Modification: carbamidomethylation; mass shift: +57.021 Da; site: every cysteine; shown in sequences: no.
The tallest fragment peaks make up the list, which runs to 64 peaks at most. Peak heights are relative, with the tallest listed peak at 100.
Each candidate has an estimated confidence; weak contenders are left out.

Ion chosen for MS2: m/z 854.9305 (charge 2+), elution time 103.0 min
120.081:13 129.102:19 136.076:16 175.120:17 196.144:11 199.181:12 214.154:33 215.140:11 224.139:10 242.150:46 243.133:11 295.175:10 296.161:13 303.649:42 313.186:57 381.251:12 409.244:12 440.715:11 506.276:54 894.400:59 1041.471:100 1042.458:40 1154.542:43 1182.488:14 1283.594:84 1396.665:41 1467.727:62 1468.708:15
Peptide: QLAIELFGSEDSMIR - 99%
PTMs: none | Mass error: -2.2 ppm | Bonds covered: 8 of 14 | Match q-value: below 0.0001 | Source protein: ATP-dependent Clp protease ATP-binding subunit (IGS65_005135, A0AAX1JZI0) | Location: 500-514 | Species: Streptococcus mutans | Observed mass: 1707.846 Da | Residues whose order the peaks leave open: Q1-L2, G8-D11, S12-I14
Peaks accounted for:
120.081 13 Imm-F
129.102 19 ?
136.076 16 ?
175.120 17 y(1)
196.144 11 ?
199.181 12 ?
214.154 33 a(2)
215.140 11 internal-IE-CO
224.139 10 b(2)-H2O
242.150 46 b(2)
243.133 11 internal-IE
295.175 10 b(3)-H2O
296.161 13 b(3)-NH3
303.649 42 ?
313.186 57 b(3)
381.251 12 ?
409.244 12 b(4)-NH3
440.715 11 ?
506.276 54 y(4)
894.400 59 y(8)
1041.471 100 y(9)
1042.458 40 ?
1154.542 43 y(10)
1182.488 14 ?
1283.594 84 y(11)
1396.665 41 y(12)
1467.727 62 y(13)
1468.708 15 ?

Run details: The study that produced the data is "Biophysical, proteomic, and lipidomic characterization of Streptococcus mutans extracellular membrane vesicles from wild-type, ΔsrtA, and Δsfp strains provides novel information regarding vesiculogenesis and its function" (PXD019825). Species sampled: Streptococcus mutans serotype C. Experimental condition: material: cytoplasmic membrane; medium: Terleckyj defined medium; genotype: sfp deletion. The sample was digested using trypsin. Spectrometer: Q Exactive HF.